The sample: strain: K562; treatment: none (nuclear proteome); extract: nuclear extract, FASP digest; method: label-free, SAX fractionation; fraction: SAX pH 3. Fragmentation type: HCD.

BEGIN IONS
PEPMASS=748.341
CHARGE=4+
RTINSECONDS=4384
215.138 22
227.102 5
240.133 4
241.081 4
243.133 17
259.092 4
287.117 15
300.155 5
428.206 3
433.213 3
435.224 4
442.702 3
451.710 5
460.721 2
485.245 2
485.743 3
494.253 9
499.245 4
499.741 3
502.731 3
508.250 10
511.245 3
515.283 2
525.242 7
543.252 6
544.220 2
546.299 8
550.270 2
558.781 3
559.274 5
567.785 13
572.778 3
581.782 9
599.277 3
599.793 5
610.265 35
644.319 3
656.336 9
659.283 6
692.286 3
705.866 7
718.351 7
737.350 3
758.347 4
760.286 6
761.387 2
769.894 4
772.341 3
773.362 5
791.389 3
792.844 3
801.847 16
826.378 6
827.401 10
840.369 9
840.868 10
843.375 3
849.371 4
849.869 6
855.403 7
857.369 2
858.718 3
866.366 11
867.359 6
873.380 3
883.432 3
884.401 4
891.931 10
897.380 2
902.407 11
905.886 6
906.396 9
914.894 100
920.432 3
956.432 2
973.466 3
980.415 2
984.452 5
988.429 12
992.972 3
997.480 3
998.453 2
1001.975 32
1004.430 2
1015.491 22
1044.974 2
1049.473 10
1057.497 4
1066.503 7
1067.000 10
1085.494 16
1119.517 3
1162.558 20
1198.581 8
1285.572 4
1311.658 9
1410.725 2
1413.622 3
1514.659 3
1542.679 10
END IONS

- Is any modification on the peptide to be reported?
  Negative.

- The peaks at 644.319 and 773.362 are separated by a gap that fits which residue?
  Spacing 129.043 -> glutamate (E), residue mass 129.043.

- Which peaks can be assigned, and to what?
  287.117 y2 +HM; 544.220 y4 +QE; 760.286 y6 +SE; 873.380 y7 +L; 1004.430 y8 +M; 801.847 y13++; 866.366 y14++ +E; 914.894 y15++ +P; 610.265 y15+++; 988.429 y16++ +F; 659.283 y16+++; 1044.974 y17++ +L; 515.283 b4; 644.319 b5 +E; 773.362 b6 +E; 902.407 b7 +E; 451.710 b7++; 1015.491 b8 +L; 508.250 b8++; 1162.558 b9 +F; 581.782 b9++; 792.844 y13-H2O++; 857.369 y14-H2O++; 905.886 y15-H2O++; 240.133 b2-H2O; 884.401 b7-H2O; 442.702 b7-H2O++; 997.480 b8-H2O; 998.453 b8-NH3; 499.245 b8-H2O++; 499.741 b8-NH3++; 572.778 b9-H2O++; 920.432 b15-H2O++; 215.138 internal-EL-CO; 227.102 internal-PE; 241.081 internal-EE-H2O; 243.133 internal-EL; 259.092 internal-EE; 599.277 internal-PESER; 906.396 y15-H2O++ iso1

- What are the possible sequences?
  KEKEEEELFPESERPEMLSEQEHM
Probability correct: 99%

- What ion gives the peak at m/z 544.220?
  Ion y4 is the peak at m/z 544.220: the last 4 residues (QEHM), charge 1+.

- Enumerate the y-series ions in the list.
  y2, y4, y6, y7, y8, y13, y14, y15, y16 and y17.